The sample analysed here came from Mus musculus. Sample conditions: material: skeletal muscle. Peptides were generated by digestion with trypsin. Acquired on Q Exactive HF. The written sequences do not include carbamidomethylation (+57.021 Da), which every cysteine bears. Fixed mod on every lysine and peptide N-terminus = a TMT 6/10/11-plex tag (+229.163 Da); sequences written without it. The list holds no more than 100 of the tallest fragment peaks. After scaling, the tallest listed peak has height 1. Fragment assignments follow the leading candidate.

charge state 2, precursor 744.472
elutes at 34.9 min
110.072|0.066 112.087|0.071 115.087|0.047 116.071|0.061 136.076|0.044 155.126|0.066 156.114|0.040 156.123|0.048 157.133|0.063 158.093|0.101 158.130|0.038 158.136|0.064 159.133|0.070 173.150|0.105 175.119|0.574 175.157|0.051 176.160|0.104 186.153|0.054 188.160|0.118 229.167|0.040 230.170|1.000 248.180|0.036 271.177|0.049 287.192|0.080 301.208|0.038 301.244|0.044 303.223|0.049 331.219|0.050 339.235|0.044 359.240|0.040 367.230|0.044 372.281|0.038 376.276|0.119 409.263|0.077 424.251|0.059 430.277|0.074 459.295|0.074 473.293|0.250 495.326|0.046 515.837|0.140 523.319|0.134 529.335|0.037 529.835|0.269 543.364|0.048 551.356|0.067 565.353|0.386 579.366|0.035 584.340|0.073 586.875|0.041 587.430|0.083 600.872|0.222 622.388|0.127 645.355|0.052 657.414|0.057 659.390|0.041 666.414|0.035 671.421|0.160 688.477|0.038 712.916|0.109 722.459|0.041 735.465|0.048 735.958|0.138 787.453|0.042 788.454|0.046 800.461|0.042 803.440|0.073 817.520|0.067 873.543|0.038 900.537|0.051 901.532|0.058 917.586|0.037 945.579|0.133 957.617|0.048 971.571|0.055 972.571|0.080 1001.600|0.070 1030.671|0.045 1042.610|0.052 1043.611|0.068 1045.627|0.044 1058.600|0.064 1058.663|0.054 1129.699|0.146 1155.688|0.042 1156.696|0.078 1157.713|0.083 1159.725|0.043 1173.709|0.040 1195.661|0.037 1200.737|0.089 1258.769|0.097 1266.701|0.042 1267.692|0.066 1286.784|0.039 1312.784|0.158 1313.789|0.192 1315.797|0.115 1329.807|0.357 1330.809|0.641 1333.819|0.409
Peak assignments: 175.119 -> y1 +R; 359.240 -> y3 +AL; 430.277 -> y4 +A; 543.364 -> y5 +L; 671.421 -> y6 +Q; 800.461 -> y7 +E; 1157.713 -> y8 +K; 579.366 -> y8^2; 331.219 -> b1 +T; 688.477 -> b2 +K; 817.520 -> b3 +E; 945.579 -> b4 +Q; 473.293 -> b4^2; 1058.663 -> b5 +L; 529.835 -> b5^2; 1129.699 -> b6 +A; 565.353 -> b6^2; 1200.737 -> b7 +A; 600.872 -> b7^2; 657.414 -> b8^2 +L; 158.093 -> y1-17; 271.177 -> y2-17; 303.223 -> a1; 917.586 -> a4; 1030.671 -> a5; 735.465 -> precursor-18^2; 735.958 -> precursor-17^2; 112.087 -> imm. R-17; 230.170 -> tag ion
What it could be:
1) TKEQLAALR [99%]
Modified residues: only the fixed ones; Formula: C60[13C]8H120N16[15N]2O18; Theoretical neutral mass: 1486.9237 Da; Matched intensity: 42%; Cleavages seen: 8 of 8; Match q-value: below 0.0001; Residues whose order the peaks leave open: none